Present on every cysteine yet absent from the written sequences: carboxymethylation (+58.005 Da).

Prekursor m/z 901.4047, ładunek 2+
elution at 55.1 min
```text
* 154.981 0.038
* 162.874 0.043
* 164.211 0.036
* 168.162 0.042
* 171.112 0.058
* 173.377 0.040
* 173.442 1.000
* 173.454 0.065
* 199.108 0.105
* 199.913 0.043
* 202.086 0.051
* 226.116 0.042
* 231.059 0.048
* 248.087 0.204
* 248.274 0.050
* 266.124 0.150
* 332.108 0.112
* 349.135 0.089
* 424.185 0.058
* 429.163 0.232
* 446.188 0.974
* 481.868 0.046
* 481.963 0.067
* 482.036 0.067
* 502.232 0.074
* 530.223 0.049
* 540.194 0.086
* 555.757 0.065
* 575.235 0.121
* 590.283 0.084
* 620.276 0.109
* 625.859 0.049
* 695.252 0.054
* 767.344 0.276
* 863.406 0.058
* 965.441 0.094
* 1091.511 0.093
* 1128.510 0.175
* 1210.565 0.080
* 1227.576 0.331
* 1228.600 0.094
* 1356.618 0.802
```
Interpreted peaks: y2+ 248.087, y3+ 349.135, y4+ 446.188, y5+ 575.235, b2+ 266.124, b5+ 620.276, b6+ 767.344, b8+ 965.441, b9+ 1128.510, b10+ 1227.576, b11+ 1356.618, y2-NH3+ 231.059, y3-NH3+ 332.108, y4-NH3+ 429.163, b7-NH3++ 424.185, b9-H2O++ 555.757, internal-PT-CO 171.112, internal-PT 199.108, internal-PQEF 502.232, internal-PTYVE 590.283
Candidates, best first: {"HQPQEFPTYVEPTND": "secure"}
Mods: none
Error: -0.4 ppm
Explained intensity: 65%
Cleavages seen: 9 of 14
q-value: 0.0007
Cleavage: one end was not made by the enzyme
Stretches of unproven order: H1-Q2, P3-E5, P7-T8, N14-D15

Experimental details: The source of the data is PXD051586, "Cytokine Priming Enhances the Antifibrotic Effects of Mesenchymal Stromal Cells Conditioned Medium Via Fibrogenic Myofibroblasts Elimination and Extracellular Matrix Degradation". The specimen is from Homo sapiens. Sample conditions: strain: adipose-derived mesenchymal stromal cells; material: conditioned medium; treatment: none (resting); extract: proteins retained on 3 kDa filter. The protease used was trypsin. Acquisition instrument: Orbitrap Fusion.